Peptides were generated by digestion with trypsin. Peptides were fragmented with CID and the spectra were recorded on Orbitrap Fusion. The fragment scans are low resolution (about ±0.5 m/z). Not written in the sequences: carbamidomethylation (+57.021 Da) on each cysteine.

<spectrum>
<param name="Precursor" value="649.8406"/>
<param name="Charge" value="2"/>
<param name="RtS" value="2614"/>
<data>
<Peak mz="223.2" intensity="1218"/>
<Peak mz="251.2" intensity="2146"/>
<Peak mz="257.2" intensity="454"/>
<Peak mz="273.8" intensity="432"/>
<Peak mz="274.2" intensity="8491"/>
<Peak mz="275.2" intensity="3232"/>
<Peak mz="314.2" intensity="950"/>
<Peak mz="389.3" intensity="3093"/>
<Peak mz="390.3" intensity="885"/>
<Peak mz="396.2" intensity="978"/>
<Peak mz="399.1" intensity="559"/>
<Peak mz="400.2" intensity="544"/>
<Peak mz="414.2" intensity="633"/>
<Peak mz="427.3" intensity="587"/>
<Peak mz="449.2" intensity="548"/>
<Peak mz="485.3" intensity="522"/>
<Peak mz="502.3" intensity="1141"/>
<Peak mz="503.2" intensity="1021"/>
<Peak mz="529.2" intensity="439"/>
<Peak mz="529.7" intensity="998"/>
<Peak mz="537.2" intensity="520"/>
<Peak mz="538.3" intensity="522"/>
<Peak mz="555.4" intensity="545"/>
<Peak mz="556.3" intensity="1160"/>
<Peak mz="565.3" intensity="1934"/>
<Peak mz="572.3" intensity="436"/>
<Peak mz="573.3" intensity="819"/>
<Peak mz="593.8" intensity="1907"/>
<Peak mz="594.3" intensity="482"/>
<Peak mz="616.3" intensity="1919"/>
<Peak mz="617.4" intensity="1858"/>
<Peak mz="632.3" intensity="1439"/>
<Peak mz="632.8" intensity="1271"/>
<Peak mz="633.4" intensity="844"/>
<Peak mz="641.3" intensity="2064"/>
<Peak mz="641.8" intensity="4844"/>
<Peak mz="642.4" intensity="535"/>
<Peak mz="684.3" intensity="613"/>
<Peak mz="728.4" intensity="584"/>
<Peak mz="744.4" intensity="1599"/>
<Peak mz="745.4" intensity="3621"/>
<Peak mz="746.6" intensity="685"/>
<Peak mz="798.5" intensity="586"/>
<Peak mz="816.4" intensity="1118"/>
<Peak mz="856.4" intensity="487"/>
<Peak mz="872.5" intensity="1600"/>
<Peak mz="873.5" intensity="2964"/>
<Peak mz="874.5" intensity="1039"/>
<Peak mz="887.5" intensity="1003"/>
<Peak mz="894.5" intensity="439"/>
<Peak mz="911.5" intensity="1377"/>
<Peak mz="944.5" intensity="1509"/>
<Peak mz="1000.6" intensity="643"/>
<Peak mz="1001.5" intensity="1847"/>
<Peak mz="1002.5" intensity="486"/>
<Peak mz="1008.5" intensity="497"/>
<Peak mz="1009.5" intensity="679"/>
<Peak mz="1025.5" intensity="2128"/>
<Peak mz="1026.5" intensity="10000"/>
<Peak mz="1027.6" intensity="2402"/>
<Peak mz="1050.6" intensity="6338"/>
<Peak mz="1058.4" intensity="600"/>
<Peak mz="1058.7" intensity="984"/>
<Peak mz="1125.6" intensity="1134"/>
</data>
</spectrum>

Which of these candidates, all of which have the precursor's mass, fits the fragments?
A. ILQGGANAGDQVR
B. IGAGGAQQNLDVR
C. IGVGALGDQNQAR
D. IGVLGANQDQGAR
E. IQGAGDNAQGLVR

B, that is, IGAGGAQQNLDVR.

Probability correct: 99%
Annotation: y2-NH3 (257.2); y2 (274.2); y3 (389.3); y3 iso1 (390.3); b6 (427.3); y4-NH3 (485.3); y4 (502.3); y10++ (529.2); b7-NH3 (538.3); b7 (555.4); y11++ (565.3); y12++ (593.8); y5 (616.3); y6 (744.4); y7 (872.5); y9 (1000.6); b11-NH3 (1008.5); b11 (1025.5)